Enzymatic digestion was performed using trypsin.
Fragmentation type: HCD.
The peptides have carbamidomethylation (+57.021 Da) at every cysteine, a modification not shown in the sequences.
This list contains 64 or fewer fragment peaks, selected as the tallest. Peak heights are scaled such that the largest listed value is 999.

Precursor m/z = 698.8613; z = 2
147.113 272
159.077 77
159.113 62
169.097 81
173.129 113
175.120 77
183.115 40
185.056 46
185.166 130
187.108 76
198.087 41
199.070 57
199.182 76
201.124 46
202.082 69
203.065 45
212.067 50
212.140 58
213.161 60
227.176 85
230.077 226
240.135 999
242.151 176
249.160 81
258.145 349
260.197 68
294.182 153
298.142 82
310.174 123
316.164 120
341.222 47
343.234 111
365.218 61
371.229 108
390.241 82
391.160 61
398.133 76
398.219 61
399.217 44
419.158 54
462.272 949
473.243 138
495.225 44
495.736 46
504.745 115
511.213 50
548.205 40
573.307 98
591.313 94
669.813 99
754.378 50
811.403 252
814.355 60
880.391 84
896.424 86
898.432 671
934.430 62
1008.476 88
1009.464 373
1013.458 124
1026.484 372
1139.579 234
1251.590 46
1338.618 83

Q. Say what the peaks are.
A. y1 +K (147.113), y2 +F (294.182), y3 +A (365.218), y4 +P (462.272), y5 +E (591.313), y6 +Y (754.378), y7 +G (811.403), y8 +S (898.432), y9 +Q (1026.484), y10 +I (1139.579), b2 +AS (159.077), b3 +V (258.145), b4 +I (371.229), y5-H2O (573.307), y9-H2O (1008.476), y9-NH3 (1009.464), y9-H2O^2 (504.745), b3-H2O (240.135), a4 (343.234), internal SV-CO (159.113), internal PA (169.097), internal VI-CO (185.166), internal SV (187.108), internal VI (213.161), internal IQ (242.151), internal EPA (298.142), internal PAF (316.164)

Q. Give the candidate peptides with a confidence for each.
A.
#1 ASVIQSGYEPAFK (almost certain, 99%)

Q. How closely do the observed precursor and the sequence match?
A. With a calculated m/z of 698.8590, the error comes to +3.3 ppm.